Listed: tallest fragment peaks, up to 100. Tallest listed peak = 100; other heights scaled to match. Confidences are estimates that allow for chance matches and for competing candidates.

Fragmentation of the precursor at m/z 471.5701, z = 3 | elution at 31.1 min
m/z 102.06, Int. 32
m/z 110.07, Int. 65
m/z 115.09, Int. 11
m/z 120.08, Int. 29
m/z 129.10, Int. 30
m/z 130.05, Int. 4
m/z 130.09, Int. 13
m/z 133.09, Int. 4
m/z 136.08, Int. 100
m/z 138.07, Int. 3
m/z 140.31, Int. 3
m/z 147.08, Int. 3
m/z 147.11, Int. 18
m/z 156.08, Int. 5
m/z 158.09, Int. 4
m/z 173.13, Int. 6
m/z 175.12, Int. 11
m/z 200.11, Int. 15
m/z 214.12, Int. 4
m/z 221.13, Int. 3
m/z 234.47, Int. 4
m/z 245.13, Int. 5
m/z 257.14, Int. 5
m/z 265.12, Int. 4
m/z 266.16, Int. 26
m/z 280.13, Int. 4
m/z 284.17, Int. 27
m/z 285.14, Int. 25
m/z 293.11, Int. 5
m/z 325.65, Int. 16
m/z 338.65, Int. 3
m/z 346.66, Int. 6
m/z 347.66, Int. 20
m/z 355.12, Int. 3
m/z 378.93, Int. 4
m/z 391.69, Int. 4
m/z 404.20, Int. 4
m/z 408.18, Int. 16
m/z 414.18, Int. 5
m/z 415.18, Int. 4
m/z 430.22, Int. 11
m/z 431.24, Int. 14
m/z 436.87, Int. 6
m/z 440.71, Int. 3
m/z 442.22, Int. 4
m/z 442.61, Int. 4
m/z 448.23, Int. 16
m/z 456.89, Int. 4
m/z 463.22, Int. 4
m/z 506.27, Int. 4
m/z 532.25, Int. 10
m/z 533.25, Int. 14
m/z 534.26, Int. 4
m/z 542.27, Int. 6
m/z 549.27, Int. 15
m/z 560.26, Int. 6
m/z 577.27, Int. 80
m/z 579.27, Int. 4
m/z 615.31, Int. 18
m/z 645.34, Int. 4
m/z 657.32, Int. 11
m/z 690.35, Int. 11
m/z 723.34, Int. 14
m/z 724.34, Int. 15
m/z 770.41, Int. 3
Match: [Carbamyl]-RFTEIYEFHK (prob. 99%)
Modified residues: carbamylation on the N-terminus
Molecular formula: C66H93N17O18
Precursor error: +0.0 ppm
Intensity explained: 68%
Backbone bonds with an ion: 7 of 9
Neutral mass: 1411.688 Da
Residues the ladder does not order: F2-T3, Y6-E7
Ions assigned: immonium E at 102.06 | immonium H at 110.07 | immonium F at 120.08 | y1-H2O at 129.10 | y1-NH3 at 130.09 | immonium Y at 136.08 | y1 at 147.11 | b1 at 200.11 | int FH-CO at 257.14 | int YE-CO at 265.12 | y2-H2O at 266.16 | b4-H2O(2+) at 280.13 | y2 at 284.17 | int FH at 285.14 | int YE at 293.11 | b3-H2O at 430.22 | y3 at 431.24 | b3 at 448.23 | y4-H2O at 542.27 | a4 at 549.27 | b4-NH3 at 560.26 | b4 at 577.27 | b5 at 690.35 | y5 at 723.34

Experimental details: Material from Homo sapiens was analysed. Experimental condition: material: lung tissue; clinical group: adjacent non-tumor lung; method: label-free LC-MS/MS, Q Exactive, basic reversed-phase fractionation; fraction: bRPLC fraction 08. Digested with trypsin. Fragment ions were generated by HCD.